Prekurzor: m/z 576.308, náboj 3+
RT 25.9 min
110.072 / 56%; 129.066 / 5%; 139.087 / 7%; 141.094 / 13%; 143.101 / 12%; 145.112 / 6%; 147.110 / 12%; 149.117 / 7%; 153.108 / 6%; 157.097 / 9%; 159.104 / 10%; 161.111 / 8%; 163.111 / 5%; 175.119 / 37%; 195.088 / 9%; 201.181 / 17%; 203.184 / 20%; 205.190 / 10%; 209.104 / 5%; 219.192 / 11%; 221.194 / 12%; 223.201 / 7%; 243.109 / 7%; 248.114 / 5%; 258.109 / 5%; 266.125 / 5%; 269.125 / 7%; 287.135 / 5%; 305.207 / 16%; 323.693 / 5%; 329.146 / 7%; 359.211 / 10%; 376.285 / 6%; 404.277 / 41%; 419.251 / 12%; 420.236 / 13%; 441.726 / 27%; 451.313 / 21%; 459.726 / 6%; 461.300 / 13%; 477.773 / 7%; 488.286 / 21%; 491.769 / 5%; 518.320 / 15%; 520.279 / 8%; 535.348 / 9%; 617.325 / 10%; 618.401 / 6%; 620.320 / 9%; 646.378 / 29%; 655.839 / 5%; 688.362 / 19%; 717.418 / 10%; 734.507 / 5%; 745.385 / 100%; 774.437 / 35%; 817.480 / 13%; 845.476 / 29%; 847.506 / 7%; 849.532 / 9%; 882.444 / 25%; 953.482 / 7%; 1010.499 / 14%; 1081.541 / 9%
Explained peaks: y1 (175.119), y4 (488.286), y5 (617.325), y6 (688.362), y7 (745.385), y8 (882.444), y8++ (441.726), y9 (953.482), y10 (1010.499), y11 (1081.541), b1 (404.277), b2 (461.300), b3 (518.320), b4 (646.378), b5 (717.418), b6 (774.437), b7 (845.476), b8++ (491.769), b9++ (520.279), b11++ (620.320), b12++ (655.839), y2-NH3 (287.135), a1 (376.285), a7 (817.480), int. AG (129.066), int. HG (195.088), int. AH (209.104), int. GGQ (243.109), int. GAE (258.109), int. GAH (266.125), int. GAEA (329.146), immonium H (110.072)
Peptide: [+304.2054]-VGGQAGAHGAEALER
Probability correct: 0.99
Mods: an iTRAQ 8-plex tag on the N-terminus
Theoretical neutral mass: 1725.9065 Da

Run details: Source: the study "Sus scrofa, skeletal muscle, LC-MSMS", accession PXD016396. Sample organism: Sus scrofa domesticus. For digestion, trypsin was used. Peptides were fragmented with HCD and the spectra were recorded on Orbitrap Fusion.